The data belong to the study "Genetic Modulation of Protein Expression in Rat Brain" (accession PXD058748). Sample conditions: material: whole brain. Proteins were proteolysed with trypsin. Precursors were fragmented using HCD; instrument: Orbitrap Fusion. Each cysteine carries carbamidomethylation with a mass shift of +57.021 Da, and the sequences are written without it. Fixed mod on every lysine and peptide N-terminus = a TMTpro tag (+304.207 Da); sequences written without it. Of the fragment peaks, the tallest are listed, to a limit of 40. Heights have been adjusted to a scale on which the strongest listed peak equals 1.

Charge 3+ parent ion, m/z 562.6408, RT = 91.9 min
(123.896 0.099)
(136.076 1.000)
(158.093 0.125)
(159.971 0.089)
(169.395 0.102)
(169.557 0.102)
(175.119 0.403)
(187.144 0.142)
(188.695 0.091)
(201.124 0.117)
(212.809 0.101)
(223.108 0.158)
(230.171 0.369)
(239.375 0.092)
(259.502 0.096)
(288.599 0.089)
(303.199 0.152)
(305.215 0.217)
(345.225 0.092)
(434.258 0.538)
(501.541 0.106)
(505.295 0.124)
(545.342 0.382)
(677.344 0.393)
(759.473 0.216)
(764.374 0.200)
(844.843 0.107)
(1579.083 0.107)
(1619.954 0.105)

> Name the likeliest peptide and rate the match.
- EAGDSYTLTVVAR (confident, 99%)

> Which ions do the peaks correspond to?
- y(1)+ +R, 175.12
- y(3)+ +VA, 345.23
- y(5)+ +TV, 545.34
- y(7)+ +TL, 759.47
- b(1)+ +E, 434.26
- b(2)+ +A, 505.30
- b(4)+ +GD, 677.34
- b(5)+ +S, 764.37
- y(1)-NH3+, 158.09
- internal-TV, 201.12
- imm(Y), 136.08
- whole tag, 305.22

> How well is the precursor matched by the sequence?
theoretical_mz=562.6392; error=+2.9 ppm.

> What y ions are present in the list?
y1, y3, y5 and y7.